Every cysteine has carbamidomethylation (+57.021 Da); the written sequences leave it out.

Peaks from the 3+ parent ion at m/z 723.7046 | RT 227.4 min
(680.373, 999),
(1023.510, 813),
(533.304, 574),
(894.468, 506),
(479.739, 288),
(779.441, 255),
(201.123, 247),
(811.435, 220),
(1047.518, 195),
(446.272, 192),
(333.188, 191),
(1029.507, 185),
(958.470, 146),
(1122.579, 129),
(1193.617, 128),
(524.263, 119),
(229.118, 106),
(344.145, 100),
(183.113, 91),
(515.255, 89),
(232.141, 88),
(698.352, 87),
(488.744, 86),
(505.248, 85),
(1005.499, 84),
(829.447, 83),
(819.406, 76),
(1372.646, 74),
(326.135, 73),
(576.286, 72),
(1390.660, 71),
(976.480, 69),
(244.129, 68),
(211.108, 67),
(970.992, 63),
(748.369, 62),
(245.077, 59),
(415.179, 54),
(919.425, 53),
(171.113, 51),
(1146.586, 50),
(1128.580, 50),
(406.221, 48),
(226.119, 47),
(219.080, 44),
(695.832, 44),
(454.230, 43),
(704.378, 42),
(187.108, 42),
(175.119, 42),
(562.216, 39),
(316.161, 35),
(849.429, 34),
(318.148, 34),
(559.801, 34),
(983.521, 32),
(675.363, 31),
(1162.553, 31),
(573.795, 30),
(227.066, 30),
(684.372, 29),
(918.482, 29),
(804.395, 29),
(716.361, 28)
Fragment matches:
m/z 175.119: y1+
m/z 232.141: y2+
m/z 333.188: y3+
m/z 446.272: y4+
m/z 533.304: y5+
m/z 680.373: y6+
m/z 779.441: y7+
m/z 894.468: y8+
m/z 1023.510: y9+
m/z 1122.579: y10+
m/z 1193.617: y11+
m/z 849.429: y15++
m/z 970.992: y17++
m/z 229.118: b2+
m/z 344.145: b3+
m/z 716.361: b6+
m/z 829.447: b7+
m/z 976.480: b8+
m/z 488.744: b8++
m/z 1047.518: b9+
m/z 524.263: b9++
m/z 1146.586: b10+
m/z 573.795: b10++
m/z 1390.660: b12+
m/z 695.832: b12++
m/z 316.161: y3-NH3+
m/z 1005.499: y9-H2O+
m/z 211.108: b2-H2O+
m/z 326.135: b3-H2O+
m/z 454.230: b4-H2O+
m/z 698.352: b6-H2O+
m/z 811.435: b7-H2O+
m/z 406.221: b7-H2O++
m/z 958.470: b8-H2O+
m/z 479.739: b8-H2O++
m/z 983.521: b9-CH4SO+
m/z 1029.507: b9-H2O+
m/z 515.255: b9-H2O++
m/z 1128.580: b10-H2O+
m/z 1372.646: b12-H2O+
m/z 201.123: a2+
m/z 171.113: internal AV
m/z 219.080: internal M[Oxidation]A
m/z 227.066: internal ED-H2O
m/z 244.129: internal DK
m/z 245.077: internal ED
m/z 318.148: internal M[Oxidation]AV
m/z 505.248: internal PFLM[Oxidation]
m/z 576.286: internal PFLM[Oxidation]A
Interpretation: EVDKPFLM[Oxidation]AVEDVFSITGR (almost certain, 99%)
Mods: oxidation on M8 | Calculated monoisotopic mass: 2168.0824 Da | Bonds covered: 16 of 18 | Stretches of unproven order: E1-V2, P5-F6

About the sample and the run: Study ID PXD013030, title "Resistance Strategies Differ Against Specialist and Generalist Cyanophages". The sample: organism: Synechococcus; treatment: cyanophage infection. Digestion: trypsin. Spectra from Q Exactive, fragmentation method HCD.